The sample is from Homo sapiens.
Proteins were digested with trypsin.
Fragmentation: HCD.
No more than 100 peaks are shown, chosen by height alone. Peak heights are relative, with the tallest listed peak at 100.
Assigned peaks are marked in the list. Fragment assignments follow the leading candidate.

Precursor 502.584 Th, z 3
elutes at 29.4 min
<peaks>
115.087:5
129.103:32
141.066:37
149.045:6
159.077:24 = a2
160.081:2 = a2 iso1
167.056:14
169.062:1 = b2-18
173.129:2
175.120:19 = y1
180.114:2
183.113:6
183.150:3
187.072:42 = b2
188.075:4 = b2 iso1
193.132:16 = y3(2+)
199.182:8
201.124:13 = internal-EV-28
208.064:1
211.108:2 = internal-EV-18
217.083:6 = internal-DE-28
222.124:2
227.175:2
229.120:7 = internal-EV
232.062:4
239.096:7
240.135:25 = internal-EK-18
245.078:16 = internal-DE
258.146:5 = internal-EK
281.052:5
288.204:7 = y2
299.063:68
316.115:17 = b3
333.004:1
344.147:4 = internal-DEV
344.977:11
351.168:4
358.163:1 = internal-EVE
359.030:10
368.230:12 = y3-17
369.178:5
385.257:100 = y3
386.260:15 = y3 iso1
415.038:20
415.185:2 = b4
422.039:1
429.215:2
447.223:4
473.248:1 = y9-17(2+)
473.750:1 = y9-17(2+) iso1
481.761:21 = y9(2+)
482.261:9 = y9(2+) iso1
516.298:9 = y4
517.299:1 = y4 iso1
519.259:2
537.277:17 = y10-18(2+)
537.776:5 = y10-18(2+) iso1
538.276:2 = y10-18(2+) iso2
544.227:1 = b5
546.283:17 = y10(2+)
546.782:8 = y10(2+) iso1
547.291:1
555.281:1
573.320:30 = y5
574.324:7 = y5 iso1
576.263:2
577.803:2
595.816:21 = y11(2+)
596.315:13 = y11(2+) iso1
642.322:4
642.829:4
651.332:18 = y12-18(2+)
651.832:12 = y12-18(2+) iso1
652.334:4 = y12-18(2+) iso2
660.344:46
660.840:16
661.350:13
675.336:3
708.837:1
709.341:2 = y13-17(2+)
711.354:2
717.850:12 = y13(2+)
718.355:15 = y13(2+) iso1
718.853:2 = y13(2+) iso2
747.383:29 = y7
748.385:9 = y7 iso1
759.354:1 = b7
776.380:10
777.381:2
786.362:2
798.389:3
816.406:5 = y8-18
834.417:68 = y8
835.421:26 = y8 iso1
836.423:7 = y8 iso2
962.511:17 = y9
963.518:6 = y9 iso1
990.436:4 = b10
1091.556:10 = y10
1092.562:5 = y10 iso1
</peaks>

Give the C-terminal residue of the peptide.
Arginine, R.

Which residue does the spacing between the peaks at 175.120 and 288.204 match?
Peak-to-peak difference 113.084; matches leucine or isoleucine (L/I), residue mass 113.084.

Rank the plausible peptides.
1. ADEVEKSSSGMPIR (confidence 0.99)

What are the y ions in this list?
y1, y2, y3, y4, y5, y7, y8, y9, y10, y11 and y13.

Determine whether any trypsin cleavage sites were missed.
After K6; 1 in total.

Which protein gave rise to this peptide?
Beta-adducin (ADD2, P35612), residues 465 to 478.